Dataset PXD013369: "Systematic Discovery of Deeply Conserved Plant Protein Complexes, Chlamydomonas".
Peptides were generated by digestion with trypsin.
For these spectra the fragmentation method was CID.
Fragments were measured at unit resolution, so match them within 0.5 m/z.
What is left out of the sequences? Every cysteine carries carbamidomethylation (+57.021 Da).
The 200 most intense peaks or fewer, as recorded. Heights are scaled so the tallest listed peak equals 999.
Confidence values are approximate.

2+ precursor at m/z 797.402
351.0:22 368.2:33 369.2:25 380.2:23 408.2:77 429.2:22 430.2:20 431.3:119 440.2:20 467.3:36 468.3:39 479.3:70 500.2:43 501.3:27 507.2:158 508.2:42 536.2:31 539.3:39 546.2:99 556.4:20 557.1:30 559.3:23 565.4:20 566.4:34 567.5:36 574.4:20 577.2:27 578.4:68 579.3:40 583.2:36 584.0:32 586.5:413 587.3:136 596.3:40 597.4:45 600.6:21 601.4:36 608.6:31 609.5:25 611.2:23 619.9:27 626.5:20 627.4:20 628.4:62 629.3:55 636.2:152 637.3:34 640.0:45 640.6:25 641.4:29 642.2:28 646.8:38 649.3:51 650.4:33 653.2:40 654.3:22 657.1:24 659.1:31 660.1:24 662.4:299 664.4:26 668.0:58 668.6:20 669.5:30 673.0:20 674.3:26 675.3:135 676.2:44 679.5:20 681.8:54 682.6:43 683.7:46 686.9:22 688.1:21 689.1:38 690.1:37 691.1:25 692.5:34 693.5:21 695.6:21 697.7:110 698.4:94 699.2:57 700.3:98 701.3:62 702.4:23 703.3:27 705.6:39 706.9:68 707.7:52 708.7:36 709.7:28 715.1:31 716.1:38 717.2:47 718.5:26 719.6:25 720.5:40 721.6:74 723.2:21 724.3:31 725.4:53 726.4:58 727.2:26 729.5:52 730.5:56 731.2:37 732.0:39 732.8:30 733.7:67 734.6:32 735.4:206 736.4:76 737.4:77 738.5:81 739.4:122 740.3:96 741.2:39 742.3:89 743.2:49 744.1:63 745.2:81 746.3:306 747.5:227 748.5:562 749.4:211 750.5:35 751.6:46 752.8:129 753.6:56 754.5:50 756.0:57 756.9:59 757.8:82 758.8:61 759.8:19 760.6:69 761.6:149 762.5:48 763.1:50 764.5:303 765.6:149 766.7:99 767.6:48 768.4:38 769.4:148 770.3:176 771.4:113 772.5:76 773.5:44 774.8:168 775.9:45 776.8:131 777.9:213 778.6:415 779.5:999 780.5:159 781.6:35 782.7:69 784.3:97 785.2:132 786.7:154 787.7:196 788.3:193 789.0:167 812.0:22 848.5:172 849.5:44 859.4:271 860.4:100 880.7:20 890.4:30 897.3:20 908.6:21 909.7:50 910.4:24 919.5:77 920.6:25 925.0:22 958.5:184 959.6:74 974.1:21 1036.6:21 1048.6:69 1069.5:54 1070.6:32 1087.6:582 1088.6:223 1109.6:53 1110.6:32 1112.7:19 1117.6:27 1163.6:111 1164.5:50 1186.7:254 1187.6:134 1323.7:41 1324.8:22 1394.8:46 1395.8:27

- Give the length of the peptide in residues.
  14 residues in total.

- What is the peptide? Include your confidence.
  AQAHVEVLAEDQQR
Match confidence: very high

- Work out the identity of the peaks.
  y3 at 431.3, y4 at 546.2, y5 at 675.3, y6 at 746.3, y7 at 859.4, y8 at 958.5, y9 at 1087.6, y10 at 1186.7, y11 at 1323.7, y11++ at 662.4, b4 at 408.2, b5 at 507.2, b6 at 636.2, b7 at 735.4, b8 at 848.5, b9 at 919.5, b10 at 1048.6, b11 at 1163.6, y9-H2O at 1069.5, a4 at 380.2, a5 at 479.3, precursor-H2O++ at 788.3, b5 isotope at 508.2, b6 isotope at 637.3, y5 isotope at 676.2, b7 isotope at 736.4, b8 isotope at 849.5, y7 isotope at 860.4, b9 isotope at 920.6, y8 isotope at 959.6, y9 isotope at 1088.6, b11 isotope at 1164.5, y10 isotope at 1187.6, y11 isotope at 1324.8

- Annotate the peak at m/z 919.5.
  The ion observed at m/z 919.5 is b9. It represents the first 9 residues (AQAHVEVLA), charge 1+.

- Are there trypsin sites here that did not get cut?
  No missed cleavages.

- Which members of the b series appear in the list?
  b4, b5, b6, b7, b8, b9, b10 and b11.